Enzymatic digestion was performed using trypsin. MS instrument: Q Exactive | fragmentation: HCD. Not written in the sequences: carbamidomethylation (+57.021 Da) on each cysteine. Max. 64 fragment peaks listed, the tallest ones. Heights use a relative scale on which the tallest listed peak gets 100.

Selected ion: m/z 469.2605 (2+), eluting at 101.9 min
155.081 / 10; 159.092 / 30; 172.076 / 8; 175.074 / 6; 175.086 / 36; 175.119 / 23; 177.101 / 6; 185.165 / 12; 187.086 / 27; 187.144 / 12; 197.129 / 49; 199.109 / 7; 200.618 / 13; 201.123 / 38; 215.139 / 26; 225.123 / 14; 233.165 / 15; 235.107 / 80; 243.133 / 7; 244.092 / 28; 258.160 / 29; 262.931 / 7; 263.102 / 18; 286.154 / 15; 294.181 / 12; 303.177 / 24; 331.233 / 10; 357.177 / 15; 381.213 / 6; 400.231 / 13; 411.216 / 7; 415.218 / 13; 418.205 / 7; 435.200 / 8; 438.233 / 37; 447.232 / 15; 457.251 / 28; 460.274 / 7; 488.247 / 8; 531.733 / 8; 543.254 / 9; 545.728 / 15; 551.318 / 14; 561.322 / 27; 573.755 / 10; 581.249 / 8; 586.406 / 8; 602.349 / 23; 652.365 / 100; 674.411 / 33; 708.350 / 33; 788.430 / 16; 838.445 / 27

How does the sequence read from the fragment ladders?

The precursor is at m/z 469.2605, its charge is 2+, and its neutral mass is 936.506 Da.

Stepping through the y ions from the C-terminus, beginning from water plus a proton (19.018):
y2 294.181: +275.163 = a gap, perhaps F + K
y3 381.213: +87.032 = S
y4 438.233: +57.020 = G
y5 551.318: +113.085 = L/I
y6 652.365: +101.047 = T
y7 838.445: +186.080 = W
Step from the last y ion to MH+: 99.07 = V

Combined: VWTLGS[275.163]. These steps give only the mass of each gap. Read L as L or I.

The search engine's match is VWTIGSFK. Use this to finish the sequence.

- FK: calculated 275.163, observed 275.163
Its calculated mass is 936.507 Da, and the precursor gives 936.506.

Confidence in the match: very high
Peak labels:
159.092 → imm W
258.160 → a(2)
286.154 → b(2)
294.181 → y(2)
381.213 → y(3)
411.216 → y(7)-NH3 2+
438.233 → y(4)
551.318 → y(5)
652.365 → y(6)
838.445 → y(7)